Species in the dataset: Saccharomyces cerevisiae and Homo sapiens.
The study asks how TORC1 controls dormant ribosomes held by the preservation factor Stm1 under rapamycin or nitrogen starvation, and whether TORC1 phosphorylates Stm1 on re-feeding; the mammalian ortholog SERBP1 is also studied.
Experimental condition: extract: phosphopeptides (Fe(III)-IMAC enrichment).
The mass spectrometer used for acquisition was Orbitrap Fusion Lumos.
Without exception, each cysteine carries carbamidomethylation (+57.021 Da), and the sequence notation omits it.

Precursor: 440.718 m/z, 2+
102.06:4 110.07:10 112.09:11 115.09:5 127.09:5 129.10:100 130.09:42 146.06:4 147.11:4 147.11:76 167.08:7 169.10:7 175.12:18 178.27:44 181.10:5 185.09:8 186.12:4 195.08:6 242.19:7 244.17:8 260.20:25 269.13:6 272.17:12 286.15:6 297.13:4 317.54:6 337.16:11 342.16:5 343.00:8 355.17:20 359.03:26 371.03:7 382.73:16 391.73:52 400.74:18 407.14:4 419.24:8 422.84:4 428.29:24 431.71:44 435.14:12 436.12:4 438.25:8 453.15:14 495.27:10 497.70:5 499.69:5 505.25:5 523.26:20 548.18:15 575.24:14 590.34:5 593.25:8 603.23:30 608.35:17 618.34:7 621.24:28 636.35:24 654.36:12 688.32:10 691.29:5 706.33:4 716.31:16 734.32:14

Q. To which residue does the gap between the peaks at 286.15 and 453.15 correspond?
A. The distance between the peaks is 167.00, which fits the residue mass of serine (S) with phosphorylation, 167.00.

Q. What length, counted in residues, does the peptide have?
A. 7 amino acid residues.

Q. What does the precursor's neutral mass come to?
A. 879.421 Da, the result of (m/z minus 1.00728) times 2.

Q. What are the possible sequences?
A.
1. RES[+79.9663]LAPK (high, 99%)

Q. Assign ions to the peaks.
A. imm. E at 102.06 | imm. R-NH3 at 112.09 | y(1)-H2O at 129.10 | y(1)-NH3 at 130.09 | y(1) at 147.11 | y(2) at 244.17 | b(2)-NH3 at 269.13 | b(2) at 286.15 | b(3)-H3PO4 at 355.17 | p-H3PO4++ at 391.73 | y(4) at 428.29 | p-H2O++ at 431.71 | b(3)-H2O at 435.14 | b(3)-NH3 at 436.12 | b(3) at 453.15 | b(6)-H3PO4 at 636.35 | a(6) at 706.33 | b(6)-H2O at 716.31 | b(6) at 734.32

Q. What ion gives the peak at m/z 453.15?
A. The ion at m/z 453.15 is b(3), corresponding to the first 3 residues (RES), charge 1+.

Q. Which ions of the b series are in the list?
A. b2, b3 and b6.

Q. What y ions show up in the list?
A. y1, y2 and y4.